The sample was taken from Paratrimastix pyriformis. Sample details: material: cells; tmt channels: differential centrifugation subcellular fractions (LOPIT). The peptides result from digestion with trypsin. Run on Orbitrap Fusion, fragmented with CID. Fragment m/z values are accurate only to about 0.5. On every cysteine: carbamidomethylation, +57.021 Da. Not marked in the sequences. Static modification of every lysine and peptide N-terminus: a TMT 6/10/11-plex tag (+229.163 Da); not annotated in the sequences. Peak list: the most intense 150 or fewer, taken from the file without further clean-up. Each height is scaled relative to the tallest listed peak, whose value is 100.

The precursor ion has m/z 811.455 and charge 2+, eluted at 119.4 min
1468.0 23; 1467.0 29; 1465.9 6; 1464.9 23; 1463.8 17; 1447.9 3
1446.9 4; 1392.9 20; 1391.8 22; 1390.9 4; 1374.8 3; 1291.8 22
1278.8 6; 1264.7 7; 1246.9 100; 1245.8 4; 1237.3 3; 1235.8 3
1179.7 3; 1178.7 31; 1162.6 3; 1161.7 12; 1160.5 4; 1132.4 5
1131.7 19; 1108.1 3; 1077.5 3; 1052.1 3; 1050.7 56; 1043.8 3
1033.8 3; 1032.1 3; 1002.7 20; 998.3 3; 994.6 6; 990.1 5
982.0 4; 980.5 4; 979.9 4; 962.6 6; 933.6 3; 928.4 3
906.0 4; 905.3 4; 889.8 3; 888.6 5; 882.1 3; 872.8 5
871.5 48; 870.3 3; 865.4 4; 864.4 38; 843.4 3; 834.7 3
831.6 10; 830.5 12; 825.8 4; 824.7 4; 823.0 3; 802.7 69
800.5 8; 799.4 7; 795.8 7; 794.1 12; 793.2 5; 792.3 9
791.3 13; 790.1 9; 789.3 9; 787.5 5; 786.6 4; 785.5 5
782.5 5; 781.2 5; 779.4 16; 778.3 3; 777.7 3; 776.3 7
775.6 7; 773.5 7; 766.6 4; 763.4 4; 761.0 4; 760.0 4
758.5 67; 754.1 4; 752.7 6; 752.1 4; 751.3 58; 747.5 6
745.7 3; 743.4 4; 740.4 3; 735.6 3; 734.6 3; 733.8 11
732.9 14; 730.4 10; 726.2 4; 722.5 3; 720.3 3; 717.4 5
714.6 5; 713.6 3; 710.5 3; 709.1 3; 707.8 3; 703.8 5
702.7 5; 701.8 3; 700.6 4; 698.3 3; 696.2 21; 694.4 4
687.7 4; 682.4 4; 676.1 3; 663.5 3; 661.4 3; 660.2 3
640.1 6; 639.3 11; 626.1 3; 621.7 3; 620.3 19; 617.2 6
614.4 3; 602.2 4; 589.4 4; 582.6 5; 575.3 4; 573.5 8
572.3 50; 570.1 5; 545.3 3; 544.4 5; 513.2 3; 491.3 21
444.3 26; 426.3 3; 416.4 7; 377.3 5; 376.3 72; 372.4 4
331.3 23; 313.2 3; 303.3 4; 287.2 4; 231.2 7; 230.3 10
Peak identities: y1 at 376.3, y2 at 491.3, y3 at 620.3, y4 at 751.3, y5 at 864.4, y6 at 1050.7, y7 at 1178.7, y8 at 1291.8, b1 at 331.3, b2 at 444.3, b3 at 572.3, b4 at 758.5, b5 at 871.5, b6 at 1002.7, b7 at 1131.7, b8 at 1246.9, y7-NH3 at 1161.7, b2-H2O at 426.3, b4-H2O at 740.4, a1 at 303.3, a2 at 416.4, a3 at 544.4, a4 at 730.4, precursor-H2O++ at 802.7, y1 isotope at 377.3, y5 isotope at 865.4, y7-NH3 isotope at 1162.6, y7 isotope at 1179.7
Top hit: TIQWIMEDK (confidence 0.99)
Monoisotopic mass: 1620.8951 Da
Matched intensity: 53%
Cleavages seen: 8 of 8
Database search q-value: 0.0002
Protein's organism: Paratrimastix pyriformis
Measured neutral mass: 1620.895 Da
Stretches of unproven order: none